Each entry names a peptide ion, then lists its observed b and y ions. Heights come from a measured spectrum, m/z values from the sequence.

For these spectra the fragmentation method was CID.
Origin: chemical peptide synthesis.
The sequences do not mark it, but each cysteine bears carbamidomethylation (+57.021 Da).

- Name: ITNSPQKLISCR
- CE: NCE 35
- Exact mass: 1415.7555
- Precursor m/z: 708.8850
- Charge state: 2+
peak_mz	rel_int	assignment
215.139	3	b2
329.182	2	b3
335.150	5	y2
385.214	1	b7^2+
416.214	8	b4
422.182	46	y3
452.755	2	y7^2+
501.282	36	y8^2+
513.267	2	b5
535.266	43	y4
544.798	30	y9^2+
601.819	63	y10^2+
641.325	4	b6
648.350	52	y5
652.343	72	y11^2+
769.420	7	b7
776.445	23	y6
882.504	16	b8
904.503	8	y7
995.588	26	b9
1001.556	100	y8
1082.620	3	b10
1088.588	19	y9
1202.631	14	y10
1242.651	5	b11
1303.679	1	y11

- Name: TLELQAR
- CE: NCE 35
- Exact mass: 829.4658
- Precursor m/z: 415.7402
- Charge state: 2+
peak_mz	rel_int	assignment
175.119	3	y1
215.139	38	b2
244.153	1	y4^2+
246.156	7	y2
308.674	1	y5^2+
344.182	13	b3
365.216	1	y6^2+
374.215	10	y3
457.266	5	b4
487.299	23	y4
585.324	2	b5
616.341	100	y5
656.361	1	b6
729.425	1	y6

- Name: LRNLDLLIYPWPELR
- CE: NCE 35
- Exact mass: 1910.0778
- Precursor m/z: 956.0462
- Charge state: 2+
peak_mz	rel_int	assignment
270.192	1	b2
288.203	7	y2
384.235	2	b3
417.246	1	y3
476.303	5	b8^2+
497.319	8	b4
514.298	7	y4
537.293	6	y8^2+
606.361	1	b10^2+
612.346	70	b5
650.377	1	y10^2+
699.401	1	b11^2+
700.378	2	y5
725.430	5	b6
747.927	1	b12^2+
764.432	1	y12^2+
797.430	22	y6
812.448	1	b13^2+
821.454	6	y13^2+
838.515	10	b7
868.990	1	b14^2+
899.504	3	y14^2+
960.494	7	y7
1073.578	12	y8
1114.662	16	b9
1186.662	11	y9
1211.715	1	b10
1299.746	100	y10
1397.794	16	b11
1414.773	6	y11
1494.847	1	b12
1527.857	4	y12
1623.889	30	b13
1641.900	9	y13
1736.973	6	b14

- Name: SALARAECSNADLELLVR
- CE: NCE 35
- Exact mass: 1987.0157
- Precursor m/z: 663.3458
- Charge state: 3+
peak_mz	rel_int	assignment
194.139	1	y3^2+
250.153	1	b5^2+
272.160	2	b3
274.187	25	y2
315.203	1	y5^2+
343.198	2	b4
350.193	1	b7^2+
371.745	4	y6^2+
387.271	26	y3
429.258	1	y7^2+
430.208	3	b8^2+
464.777	2	y8^2+
473.724	3	b9^2+
499.299	6	b5
500.355	39	y4
521.798	10	y9^2+
530.746	20	b10^2+
565.314	5	y10^2+
566.264	55	b11^2+
570.336	5	b6
623.778	49	b12^2+
629.398	55	y5
645.330	24	y11^2+
680.320	20	b13^2+
699.378	13	b7
709.851	2	y12^2+
742.482	34	y6
744.841	47	b14^2+
801.383	45	b15^2+
823.420	7	y14^2+
857.509	100	y7
857.925	100	b16^2+
858.939	51	y15^2+
859.409	11	b8
907.459	35	b17^2+
915.481	21	y16^2+
928.546	20	y8
946.441	4	b9
1042.589	4	y9
1060.484	2	b10
1129.621	2	y10
1131.521	1	b11
1246.548	3	b12
1289.652	1	y11
1359.632	1	b13
1488.675	1	b14
1489.732	1	y13
1601.759	1	b15

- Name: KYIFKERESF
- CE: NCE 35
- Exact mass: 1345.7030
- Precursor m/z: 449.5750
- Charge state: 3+
peak_mz	rel_int	assignment
166.086	7	y1
253.118	2	y2
292.166	1	b2
334.156	1	y5^2+
340.710	1	b5^2+
398.203	3	y6^2+
405.231	2	b6^2+
405.250	2	b3
471.738	9	y7^2+
528.280	39	y8^2+
538.262	6	y4
547.803	3	b8^2+
552.318	4	b4
591.319	15	b9^2+
609.811	100	y9^2+
667.305	10	y5
680.413	1	b5
795.400	2	y6
942.468	2	y7
1055.552	1	y8

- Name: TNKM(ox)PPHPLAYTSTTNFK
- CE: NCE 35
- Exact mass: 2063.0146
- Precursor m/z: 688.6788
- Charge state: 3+
peak_mz	rel_int	assignment
216.098	3	b2
246.118	1	b4^2+
255.140	1	y4^2+
294.181	2	y2
343.171	1	b6^2+
344.193	4	b3
349.179	1	y6^2+
408.224	2	y3
411.700	3	b7^2+
460.226	2	b8^2+
481.235	1	y8^2+
491.228	9	b4
509.272	3	y4
516.753	5	y9^2+
516.768	5	b9^2+
552.287	5	b10^2+
573.295	2	y10^2+
588.281	2	b5
610.320	5	y5
621.822	24	y11^2+
633.819	4	b11^2+
684.342	1	b12^2+
697.352	5	y6
727.858	1	b13^2+
738.878	3	y13^2+
778.382	7	b14^2+
787.404	100	y14^2+
798.399	12	y7
822.393	14	b7
828.906	11	b15^2+
860.922	81	y15^2+
885.928	9	b16^2+
919.445	2	b8
924.969	69	y16^2+
959.462	9	b17^2+
961.463	13	y8
981.991	2	y17^2+
1032.500	20	y9
1032.530	20	b9
1103.567	1	b10
1145.584	3	y10
1242.636	10	y11
1266.630	1	b11
1379.695	1	y12
1454.710	1	b13
1476.748	1	y13
1555.757	1	b14
1573.801	1	y14

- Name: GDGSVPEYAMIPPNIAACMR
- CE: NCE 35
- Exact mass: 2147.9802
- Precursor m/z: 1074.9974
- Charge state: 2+
peak_mz	rel_int	assignment
416.178	1	b5
466.190	1	y3
513.230	1	b6
537.227	1	y4
608.264	2	y5
637.314	1	y11^2+
642.273	1	b7
721.348	1	y6
805.336	1	b8
835.391	1	y7
867.412	16	y15^2+
876.373	2	b9
916.946	1	y16^2+
932.444	1	y8
960.462	1	y17^2+
1007.414	2	b10
1029.497	100	y9
1120.498	26	b11
1142.581	5	y10
1217.551	1	b12
1273.621	4	y11
1344.658	4	y12
1428.646	1	b14
1507.722	1	y13
1541.730	1	b15
1612.768	1	b16
1636.764	1	y14
1683.805	1	b17
1733.817	3	y15
1832.886	1	y16
1974.876	1	b19
1976.939	1	y18

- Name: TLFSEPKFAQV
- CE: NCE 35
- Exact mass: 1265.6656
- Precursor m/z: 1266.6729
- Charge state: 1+
peak_mz	rel_int	assignment
362.207	1	b3
449.239	1	b4
464.250	1	y4
578.282	3	b5
592.345	3	y5
675.335	1	b6
689.398	100	y6
803.430	4	b7
818.441	4	y7
905.473	12	y8
950.498	41	b8
1021.535	35	b9
1052.541	12	y9
1149.594	29	b10
1165.625	1	y10

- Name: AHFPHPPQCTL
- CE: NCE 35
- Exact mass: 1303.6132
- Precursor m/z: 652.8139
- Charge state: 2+
peak_mz	rel_int	assignment
209.103	28	b2
233.150	1	y2
344.172	1	b6^2+
356.172	45	b3
393.180	9	y3
453.224	11	b4
456.727	3	b8^2+
475.232	1	y8^2+
521.239	25	y4
536.743	20	b9^2+
548.766	6	y9^2+
587.267	32	b10^2+
590.283	70	b5
617.295	27	y10^2+
618.292	25	y5
687.336	5	b6
715.344	100	y6
784.389	5	b7
852.403	7	y7
912.448	10	b8
949.456	56	y8
1072.478	2	b9
1096.524	45	y9
1173.526	1	b10

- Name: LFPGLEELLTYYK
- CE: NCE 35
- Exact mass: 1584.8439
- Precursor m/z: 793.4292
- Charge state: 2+
peak_mz	rel_int	assignment
261.160	1	b2
310.176	1	y2
358.213	1	b3
415.234	1	b4
473.239	2	y3
528.318	1	b5
529.774	1	y8^2+
574.287	6	y4
657.361	1	b6
663.353	100	y11^2+
687.371	1	y5
736.887	1	y12^2+
899.487	1	b8
929.498	1	y7
1012.571	4	b9
1058.540	3	y8
1113.619	2	b10
1171.625	1	y9
1228.646	1	y10
1276.682	1	b11
1325.699	8	y11
1439.746	2	b12

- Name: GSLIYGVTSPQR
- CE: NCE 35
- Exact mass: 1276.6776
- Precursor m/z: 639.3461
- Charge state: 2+
peak_mz	rel_int	assignment
258.145	7	b3
303.178	1	y2
344.193	1	y6^2+
371.229	19	b4
372.704	1	y7^2+
400.230	54	y3
454.235	2	y8^2+
487.262	100	y4
510.777	9	y9^2+
534.292	34	b5
567.319	6	y10^2+
588.310	72	y5
591.314	10	b6
687.378	18	y6
690.382	40	b7
744.400	86	y7
791.430	69	b8
878.462	29	b9
907.463	94	y8
975.515	1	b10
1020.547	7	y9
1103.573	5	b11
1133.631	1	y10